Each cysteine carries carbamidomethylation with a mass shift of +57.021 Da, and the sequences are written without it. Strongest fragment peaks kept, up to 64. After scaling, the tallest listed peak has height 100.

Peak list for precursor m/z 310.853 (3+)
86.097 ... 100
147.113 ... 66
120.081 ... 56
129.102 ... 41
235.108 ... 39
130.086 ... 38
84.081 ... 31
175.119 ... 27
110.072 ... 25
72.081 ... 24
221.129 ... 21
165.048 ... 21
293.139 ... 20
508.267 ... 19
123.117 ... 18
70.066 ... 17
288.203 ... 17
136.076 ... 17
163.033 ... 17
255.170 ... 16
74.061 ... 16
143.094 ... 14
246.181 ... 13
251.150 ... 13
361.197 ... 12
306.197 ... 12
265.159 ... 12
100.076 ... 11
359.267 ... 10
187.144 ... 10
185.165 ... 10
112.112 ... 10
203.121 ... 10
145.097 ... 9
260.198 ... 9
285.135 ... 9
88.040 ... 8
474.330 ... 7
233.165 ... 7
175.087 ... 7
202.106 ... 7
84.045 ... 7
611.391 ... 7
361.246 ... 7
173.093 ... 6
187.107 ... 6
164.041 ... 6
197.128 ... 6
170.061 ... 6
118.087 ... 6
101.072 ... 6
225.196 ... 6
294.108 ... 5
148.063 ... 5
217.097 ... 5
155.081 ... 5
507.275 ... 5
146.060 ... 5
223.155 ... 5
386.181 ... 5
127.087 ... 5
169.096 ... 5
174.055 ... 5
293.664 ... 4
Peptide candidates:
* ATFHLTLK, confident, 99%
Mods: none
Molecular formula: C44H71N11O11
Calculated mass: 929.5335 Da
Share of listed intensity explained: 45%
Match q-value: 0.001
Protein's organism: Caenorhabditis elegans
Order taken from the database: A1-T2
Annotated peaks: 147.11 y1 | 74.06 y1^2 | 260.20 y2 | 361.25 y3 | 474.33 y4 | 611.39 y5 | 306.20 y5^2 | 173.09 b2 | 129.10 y1-18 | 130.09 y1-17 | 155.08 b2-18 | 145.10 a2 | 386.18 internal TFH | 84.08 immonium K-17 | 86.10 immonium L/I | 110.07 immonium H | 120.08 immonium F

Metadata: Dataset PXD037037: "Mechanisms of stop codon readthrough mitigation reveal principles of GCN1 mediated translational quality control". Species listed for the study: Caenorhabditis elegans and Homo sapiens. Proteins were cut into peptides with trypsin. Which instrument and fragmentation? Q Exactive HF and HCD.